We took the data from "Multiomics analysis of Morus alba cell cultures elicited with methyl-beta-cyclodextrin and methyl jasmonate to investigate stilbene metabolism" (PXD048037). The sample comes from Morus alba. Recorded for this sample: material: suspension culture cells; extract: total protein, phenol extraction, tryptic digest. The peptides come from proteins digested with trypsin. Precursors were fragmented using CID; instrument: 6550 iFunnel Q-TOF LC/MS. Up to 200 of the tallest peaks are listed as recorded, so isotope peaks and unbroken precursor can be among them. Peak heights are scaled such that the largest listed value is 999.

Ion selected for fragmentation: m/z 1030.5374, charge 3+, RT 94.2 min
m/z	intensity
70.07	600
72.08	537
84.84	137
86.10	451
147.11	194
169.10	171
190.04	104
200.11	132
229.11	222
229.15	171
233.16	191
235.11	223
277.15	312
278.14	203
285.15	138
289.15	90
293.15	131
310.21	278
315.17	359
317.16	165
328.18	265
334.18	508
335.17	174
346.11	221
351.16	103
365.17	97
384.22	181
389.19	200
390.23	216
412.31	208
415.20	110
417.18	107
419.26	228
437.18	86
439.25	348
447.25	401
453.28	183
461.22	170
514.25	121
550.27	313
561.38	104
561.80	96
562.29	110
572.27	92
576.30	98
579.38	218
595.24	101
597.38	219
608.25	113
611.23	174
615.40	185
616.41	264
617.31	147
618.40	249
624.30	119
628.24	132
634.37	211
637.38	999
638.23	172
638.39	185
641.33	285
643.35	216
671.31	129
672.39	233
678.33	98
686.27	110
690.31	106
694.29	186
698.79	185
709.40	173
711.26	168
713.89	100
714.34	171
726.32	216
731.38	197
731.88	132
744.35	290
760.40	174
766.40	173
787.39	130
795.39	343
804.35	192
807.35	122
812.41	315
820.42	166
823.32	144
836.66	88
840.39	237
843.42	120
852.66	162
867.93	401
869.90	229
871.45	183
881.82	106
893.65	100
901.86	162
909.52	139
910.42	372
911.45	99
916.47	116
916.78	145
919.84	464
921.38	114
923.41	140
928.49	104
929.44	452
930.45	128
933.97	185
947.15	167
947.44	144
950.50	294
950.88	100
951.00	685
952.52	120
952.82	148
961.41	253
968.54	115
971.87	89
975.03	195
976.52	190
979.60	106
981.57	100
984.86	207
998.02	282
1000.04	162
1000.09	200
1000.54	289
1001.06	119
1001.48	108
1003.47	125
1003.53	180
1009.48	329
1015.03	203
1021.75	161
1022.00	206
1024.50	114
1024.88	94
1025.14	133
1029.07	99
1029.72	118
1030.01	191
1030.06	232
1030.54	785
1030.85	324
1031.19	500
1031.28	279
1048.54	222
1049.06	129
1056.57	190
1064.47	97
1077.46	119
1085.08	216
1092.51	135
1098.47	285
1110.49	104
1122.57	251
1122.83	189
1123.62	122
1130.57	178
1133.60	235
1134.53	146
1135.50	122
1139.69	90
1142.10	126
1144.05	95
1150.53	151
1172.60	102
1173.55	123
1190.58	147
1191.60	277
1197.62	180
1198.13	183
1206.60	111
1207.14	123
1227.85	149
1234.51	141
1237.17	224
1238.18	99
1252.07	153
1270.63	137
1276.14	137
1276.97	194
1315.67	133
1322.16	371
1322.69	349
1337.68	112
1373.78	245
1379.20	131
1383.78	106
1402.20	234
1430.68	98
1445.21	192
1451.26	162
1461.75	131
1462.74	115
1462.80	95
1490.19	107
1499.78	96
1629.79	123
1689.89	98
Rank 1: YAVICQENGLVPIVEPEILVDGPHDIEK, very high, 99%
Elemental formula: C139H221N33O44S | Calculated monoisotopic mass: 3088.5791 Da | Precursor error: +3.6 ppm | Bonds covered: 19 of 27 | Source protein: Fructose-bisphosphate aldolase (L484_013807, W9R450) | Residues whose order the peaks leave open: Y1-A2, P12-I13, P16-I18, G22-P23, H24-E27
Fragment assignments:
70.07 immonium P
72.08 immonium V
86.10 immonium L/I
147.11 y1
235.11 b2
285.15 int NGL
310.21 int LVP
328.18 int LVD
334.18 b3
439.25 int PIVE
447.25 b4
550.27 b5
561.80 y10++
624.30 y5-NH3
641.33 y5
678.33 b6
731.38 y13++
731.88 y13++ isotope
787.39 y14-NH3++
795.39 y7
910.42 y8
950.50 y17++
961.41 b9-NH3
1000.04 y18++
1000.54 y18++ isotope
1009.48 y9
1056.57 y19++
1085.08 y20++
1122.57 y10
1133.60 y21-NH3++
1142.10 y21++
1173.55 b11-NH3
1190.58 b11
1197.62 y22-H2O++
1198.13 y22-H2O++ isotope
1270.63 y23++
1322.16 y24++
1461.75 y13
1462.74 y13 isotope
1499.78 b14
1689.89 y15